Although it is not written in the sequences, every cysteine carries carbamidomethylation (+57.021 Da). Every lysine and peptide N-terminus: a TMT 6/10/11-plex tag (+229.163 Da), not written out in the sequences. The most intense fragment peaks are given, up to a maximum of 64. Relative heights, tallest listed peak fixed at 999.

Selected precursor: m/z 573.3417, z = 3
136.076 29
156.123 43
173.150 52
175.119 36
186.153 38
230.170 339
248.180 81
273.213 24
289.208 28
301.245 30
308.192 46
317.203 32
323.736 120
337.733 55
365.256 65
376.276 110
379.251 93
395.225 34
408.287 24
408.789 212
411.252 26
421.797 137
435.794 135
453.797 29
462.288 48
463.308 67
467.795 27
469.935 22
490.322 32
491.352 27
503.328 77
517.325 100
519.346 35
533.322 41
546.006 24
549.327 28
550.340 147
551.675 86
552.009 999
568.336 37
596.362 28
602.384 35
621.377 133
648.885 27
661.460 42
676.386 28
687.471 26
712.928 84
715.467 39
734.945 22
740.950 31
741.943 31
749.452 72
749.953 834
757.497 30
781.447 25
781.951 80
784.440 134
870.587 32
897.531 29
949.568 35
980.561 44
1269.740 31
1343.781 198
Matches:
  SKM(+15.99)IYASSK: 0.99
Modified residues: oxidation on M3; Elemental formula: C68[13C]12H135N14[15N]3O21S; Monoisotopic mass: 1717.0053 Da; Cleavages seen: 8 of 8; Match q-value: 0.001; Neutral mass: 1717.003 Da
Peak annotations: {"552.009": "precursor-CH4SO 3+", "230.170": "whole tag", "550.340": "y3", "784.440": "y5", "621.377": "y4", "376.276": "y1", "463.308": "y2", "337.733": "b2 2+", "980.561": "y7-CH4SO", "870.587": "b4-CH4SO", "317.203": "b1", "757.497": "b3-CH4SO", "897.531": "y6", "136.076": "Imm-Y", "289.208": "a1", "549.327": "b5 2+", "467.795": "b4 2+", "411.252": "b3 2+"}

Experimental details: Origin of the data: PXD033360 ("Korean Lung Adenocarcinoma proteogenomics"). Origin (species): Homo sapiens. Conditions of this sample: material: lung tissue; clinical group: never-smoker lung adenocarcinoma without EGFR or ALK alteration; extract: tryptic peptides, high-pH reversed-phase fraction, global proteome; fraction: 22. The proteins underwent trypsin digestion. Run on Q Exactive, fragmented with HCD.